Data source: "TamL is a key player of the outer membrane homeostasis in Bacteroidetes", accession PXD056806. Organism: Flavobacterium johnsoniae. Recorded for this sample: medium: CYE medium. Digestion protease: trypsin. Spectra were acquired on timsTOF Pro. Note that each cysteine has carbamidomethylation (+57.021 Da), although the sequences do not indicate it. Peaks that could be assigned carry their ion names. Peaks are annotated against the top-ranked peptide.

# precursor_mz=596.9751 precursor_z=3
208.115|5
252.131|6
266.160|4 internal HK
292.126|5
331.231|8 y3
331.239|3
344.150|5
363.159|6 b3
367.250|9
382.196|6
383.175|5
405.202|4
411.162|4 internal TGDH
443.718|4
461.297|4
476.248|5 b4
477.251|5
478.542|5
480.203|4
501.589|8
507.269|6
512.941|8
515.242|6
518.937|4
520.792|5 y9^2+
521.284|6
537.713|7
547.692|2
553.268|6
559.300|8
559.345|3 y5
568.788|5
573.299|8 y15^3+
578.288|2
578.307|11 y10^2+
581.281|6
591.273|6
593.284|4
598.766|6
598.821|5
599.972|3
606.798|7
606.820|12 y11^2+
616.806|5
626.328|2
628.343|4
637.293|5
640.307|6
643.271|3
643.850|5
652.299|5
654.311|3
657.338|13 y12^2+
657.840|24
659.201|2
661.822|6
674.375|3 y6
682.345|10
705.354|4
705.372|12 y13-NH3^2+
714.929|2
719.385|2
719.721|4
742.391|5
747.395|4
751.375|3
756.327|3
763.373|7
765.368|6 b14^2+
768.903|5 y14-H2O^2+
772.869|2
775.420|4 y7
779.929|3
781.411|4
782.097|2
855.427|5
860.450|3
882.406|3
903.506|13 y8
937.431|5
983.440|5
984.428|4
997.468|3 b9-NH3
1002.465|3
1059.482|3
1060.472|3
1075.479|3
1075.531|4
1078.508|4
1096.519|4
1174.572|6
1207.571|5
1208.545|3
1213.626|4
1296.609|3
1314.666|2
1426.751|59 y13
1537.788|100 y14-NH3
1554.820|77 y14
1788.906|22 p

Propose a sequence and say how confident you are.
{"AYQLTGDHKTDLDAIK": 0.99}